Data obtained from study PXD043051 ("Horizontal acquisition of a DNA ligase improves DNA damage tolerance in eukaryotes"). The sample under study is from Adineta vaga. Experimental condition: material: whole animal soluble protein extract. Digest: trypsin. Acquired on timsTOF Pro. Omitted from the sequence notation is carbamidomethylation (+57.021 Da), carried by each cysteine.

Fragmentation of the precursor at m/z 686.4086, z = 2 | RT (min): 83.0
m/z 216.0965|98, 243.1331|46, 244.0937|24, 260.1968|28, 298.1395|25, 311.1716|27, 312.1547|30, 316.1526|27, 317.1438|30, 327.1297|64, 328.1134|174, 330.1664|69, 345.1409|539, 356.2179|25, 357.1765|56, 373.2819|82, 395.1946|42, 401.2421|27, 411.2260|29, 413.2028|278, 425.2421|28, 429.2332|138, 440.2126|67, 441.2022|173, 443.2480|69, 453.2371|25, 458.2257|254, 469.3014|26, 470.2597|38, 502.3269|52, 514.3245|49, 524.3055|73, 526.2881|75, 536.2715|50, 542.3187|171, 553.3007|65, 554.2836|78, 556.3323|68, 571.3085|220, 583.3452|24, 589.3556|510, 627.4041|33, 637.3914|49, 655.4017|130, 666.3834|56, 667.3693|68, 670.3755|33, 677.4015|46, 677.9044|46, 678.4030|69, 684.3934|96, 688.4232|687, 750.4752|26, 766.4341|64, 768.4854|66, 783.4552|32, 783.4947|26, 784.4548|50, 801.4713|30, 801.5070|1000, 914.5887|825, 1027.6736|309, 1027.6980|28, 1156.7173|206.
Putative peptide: TNELLLVSEIIK [very strong]
Mods: none
Chemical formula: C62H110N14O20
Precursor mass error: +0.4 ppm
Matched intensity: 82%
Cleavages seen: 9 of 11
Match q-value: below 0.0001
Precursor neutral mass: 1370.803 Da
Residues the ladder does not order: T1-N2, I11-K12
Fragment ions:
- y(2), 260.1968
- y(3), 373.2819
- y(4), 502.3269
- y(5), 589.3556
- y(6), 688.4232
- y(7), 801.5070
- y(8), 914.5887
- y(9), 1027.6736
- y(10), 1156.7173
- b(2), 216.0965
- b(3), 345.1409
- b(4), 458.2257
- b(5), 571.3085
- b(6), 684.3934
- b(7), 783.4552
- y(7)-H2O, 783.4947
- b(3)-H2O, 327.1297
- b(3)-NH3, 328.1134
- b(4)-H2O, 440.2126
- b(4)-NH3, 441.2022
- b(5)-H2O, 553.3007
- b(5)-NH3, 554.2836
- b(6)-H2O, 666.3834
- b(6)-NH3, 667.3693
- b(7)-NH3, 766.4341
- a(3), 317.1438
- prec-H2O++, 677.4015
- int. EL, 243.1331
- int. NE, 244.0937
- int. VSE-H2O, 298.1395
- int. SEI-H2O, 312.1547
- int. VSE, 316.1526
- int. SEI, 330.1664
- int. ELL, 356.2179
- int. NEL, 357.1765
- int. LVSE, 429.2332
- int. SEII, 443.2480
- int. ELLL, 469.3014
- int. NELL, 470.2597
- prec-H2O++ M+1, 677.9044
- prec-H2O++ M+2, 678.4030